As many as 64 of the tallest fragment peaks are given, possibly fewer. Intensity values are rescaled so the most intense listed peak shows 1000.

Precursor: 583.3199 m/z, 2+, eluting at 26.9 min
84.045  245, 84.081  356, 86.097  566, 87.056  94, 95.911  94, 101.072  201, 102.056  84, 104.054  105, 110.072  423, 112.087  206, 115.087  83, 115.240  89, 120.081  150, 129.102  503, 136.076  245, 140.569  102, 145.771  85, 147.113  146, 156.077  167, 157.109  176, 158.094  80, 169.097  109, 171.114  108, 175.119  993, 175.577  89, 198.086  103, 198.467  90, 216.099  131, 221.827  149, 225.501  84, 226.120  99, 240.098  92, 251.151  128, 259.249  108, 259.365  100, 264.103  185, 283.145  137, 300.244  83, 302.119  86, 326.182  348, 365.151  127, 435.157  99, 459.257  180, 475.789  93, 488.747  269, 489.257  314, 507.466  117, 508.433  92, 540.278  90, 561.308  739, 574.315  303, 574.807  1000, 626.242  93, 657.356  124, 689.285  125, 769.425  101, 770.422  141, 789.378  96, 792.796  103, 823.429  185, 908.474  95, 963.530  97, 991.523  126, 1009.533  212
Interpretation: RTYSLTTPAR
Estimated confidence: 90%
Alternatives: none found
Modified residues: none; Formula: C50H84N16O16; Intensity explained: 38%; Backbone bonds with an ion: 4 of 9; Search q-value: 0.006; From protein: Insulin receptor substrate 2 (IRS2, Q9Y4H2); Residues: 574-583; Organism: Homo sapiens; Stretches of unproven order: Y3-T7, P8-A9
Assigned peaks: 86.097 imm. L/I; 112.087 imm. R-NH3; 136.076 imm. Y; 157.109 y_1-H2O; 158.094 y_1-NH3; 175.119 y_1; 326.182 y_3-NH3; 574.315 precursor-H2O^2; 574.807 precursor-NH3^2; 823.429 b_7; 908.474 y_8; 963.530 a_9; 991.523 b_9; 1009.533 y_9

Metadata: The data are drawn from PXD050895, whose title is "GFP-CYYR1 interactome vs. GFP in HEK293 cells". The sample comes from Homo sapiens. Sample conditions: strain: HEK293; material: cell lysate; extract: GFP-Trap affinity pull-down. The peptides result from digestion with trypsin. Which instrument and fragmentation? Q Exactive HF-X and HCD.